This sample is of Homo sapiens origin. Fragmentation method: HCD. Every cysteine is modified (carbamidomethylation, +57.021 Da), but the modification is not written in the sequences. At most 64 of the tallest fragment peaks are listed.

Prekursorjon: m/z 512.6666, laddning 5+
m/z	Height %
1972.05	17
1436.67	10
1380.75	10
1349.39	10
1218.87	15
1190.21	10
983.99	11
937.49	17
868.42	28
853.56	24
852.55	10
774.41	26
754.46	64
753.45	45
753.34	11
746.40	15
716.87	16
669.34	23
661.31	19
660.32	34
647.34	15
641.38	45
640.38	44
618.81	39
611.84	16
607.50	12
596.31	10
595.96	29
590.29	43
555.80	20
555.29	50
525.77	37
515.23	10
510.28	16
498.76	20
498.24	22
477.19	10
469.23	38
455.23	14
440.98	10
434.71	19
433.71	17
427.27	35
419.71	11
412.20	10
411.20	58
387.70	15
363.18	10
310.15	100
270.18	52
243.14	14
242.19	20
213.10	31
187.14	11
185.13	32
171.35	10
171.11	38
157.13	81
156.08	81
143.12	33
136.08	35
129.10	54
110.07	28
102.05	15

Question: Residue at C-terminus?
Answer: H (histidine).

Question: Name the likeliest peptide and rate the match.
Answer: ALSDHHIYLEGTLLKPNM[+15.9949]VTPGH
Certainty: 0.99
Alternatives: none

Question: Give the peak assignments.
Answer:
ion	m/z
E immonium	102.05
H immonium	110.07
Y immonium	136.08
y1+	156.08
a2+	157.13
b2+	185.13
y2+	213.10
internal-LK	242.19
internal-LE	243.14
y3+	310.15
b7++	387.70
y4+	411.20
y8++	434.71
b8++	469.23
internal-SDHH	477.19
y9++	498.76
y5+	510.28
b9++	525.77
y10++	555.29
b10++	590.29
y11++	611.84
b11++	618.81
b12-H2O++	660.32
b6+	661.31
b12++	669.34
b13-H2O++	716.87
y14-H2O++	746.40
y7-H2O+	753.34
y13+	1380.75